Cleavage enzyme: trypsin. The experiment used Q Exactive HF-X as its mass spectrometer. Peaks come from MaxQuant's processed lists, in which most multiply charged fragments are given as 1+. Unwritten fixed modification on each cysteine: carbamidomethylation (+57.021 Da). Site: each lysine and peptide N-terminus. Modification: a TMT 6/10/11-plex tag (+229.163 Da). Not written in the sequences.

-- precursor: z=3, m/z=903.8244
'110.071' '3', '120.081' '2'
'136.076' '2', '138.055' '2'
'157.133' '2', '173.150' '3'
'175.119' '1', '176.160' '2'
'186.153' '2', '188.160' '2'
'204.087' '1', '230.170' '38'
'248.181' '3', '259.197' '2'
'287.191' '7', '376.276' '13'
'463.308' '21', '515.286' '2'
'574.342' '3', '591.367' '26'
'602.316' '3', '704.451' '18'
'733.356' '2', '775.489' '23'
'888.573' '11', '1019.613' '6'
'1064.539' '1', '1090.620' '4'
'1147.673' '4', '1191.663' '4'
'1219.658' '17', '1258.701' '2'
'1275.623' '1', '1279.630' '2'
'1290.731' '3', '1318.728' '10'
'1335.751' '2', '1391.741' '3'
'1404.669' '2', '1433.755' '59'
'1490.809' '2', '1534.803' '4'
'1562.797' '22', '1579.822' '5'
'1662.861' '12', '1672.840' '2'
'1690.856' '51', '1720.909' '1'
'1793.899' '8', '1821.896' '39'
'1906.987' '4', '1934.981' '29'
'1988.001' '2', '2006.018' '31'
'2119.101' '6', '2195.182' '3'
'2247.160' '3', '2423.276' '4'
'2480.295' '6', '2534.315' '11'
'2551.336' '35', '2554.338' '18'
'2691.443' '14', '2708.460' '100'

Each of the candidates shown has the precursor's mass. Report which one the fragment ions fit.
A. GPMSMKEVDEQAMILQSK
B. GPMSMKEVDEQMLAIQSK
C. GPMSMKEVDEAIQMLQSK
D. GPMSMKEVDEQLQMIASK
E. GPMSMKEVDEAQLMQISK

Choice B (GPMSMKEVDEQMLAIQSK).

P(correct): 0.99
Fragment annotation: y1 (376.276), y2 (463.308), y3 (591.367), y4 (704.451), y5 (775.489), y6 (888.573), y7 (1019.613), y8 (1147.673), y8++ (574.342), y10 (1391.741), y11 (1490.809), y15 (2195.182), y17 (2423.276), b1 (287.191), b3 (515.286), b4 (602.316), b5 (733.356), b6 (1090.620), b7 (1219.658), b8 (1318.728), b9 (1433.755), b10 (1562.797), b11 (1690.856), b12 (1821.896), b13 (1934.981), b14 (2006.018), b15 (2119.101), b16 (2247.160), y9-H2O (1258.701), b11-H2O (1672.840), b14-H2O (1988.001), a1 (259.197), a7 (1191.663), a8 (1290.731), a10 (1534.803), a11 (1662.861), a12 (1793.899), a13 (1906.987), tag ion (230.170)